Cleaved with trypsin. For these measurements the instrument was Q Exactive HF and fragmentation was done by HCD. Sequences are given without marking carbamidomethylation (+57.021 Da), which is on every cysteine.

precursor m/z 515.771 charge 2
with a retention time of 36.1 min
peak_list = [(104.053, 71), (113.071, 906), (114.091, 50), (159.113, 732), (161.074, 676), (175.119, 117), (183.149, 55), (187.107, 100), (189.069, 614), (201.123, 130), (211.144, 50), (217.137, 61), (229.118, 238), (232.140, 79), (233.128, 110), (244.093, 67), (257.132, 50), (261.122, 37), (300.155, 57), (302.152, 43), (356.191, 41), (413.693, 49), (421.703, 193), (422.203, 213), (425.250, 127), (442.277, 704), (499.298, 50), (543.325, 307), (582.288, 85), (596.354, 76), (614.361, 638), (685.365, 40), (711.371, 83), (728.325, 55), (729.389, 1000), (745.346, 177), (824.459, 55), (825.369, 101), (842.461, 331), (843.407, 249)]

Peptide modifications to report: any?
No modifications to list.

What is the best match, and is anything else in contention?
GMLDATPLGR
How sure: confident
Not ruled out: -

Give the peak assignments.
175.119 is y1 +R; 232.140 is y2 +G; 442.277 is y4 +PL; 543.325 is y5 +T; 614.361 is y6 +A; 729.389 is y7 +D; 189.069 is b2 +GM; 302.152 is b3 +L; 425.250 is y4-NH3; 596.354 is y6-H2O; 711.371 is y7-H2O; 356.191 is y7-H2O++; 824.459 is y8-H2O; 161.074 is a2; 183.149 is internal PL-CO; 201.123 is internal LD-CO; 211.144 is internal PL; 229.118 is internal LD; 300.155 is internal LDA; 104.053 is immonium M

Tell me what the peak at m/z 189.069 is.
The peak at m/z 189.069 comes from b2, that is, the first 2 residues (GM), charge 1+.

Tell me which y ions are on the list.
y1, y2, y4, y5, y6 and y7.

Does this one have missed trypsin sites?
Zero missed sites.

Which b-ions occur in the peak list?
b2 and b3.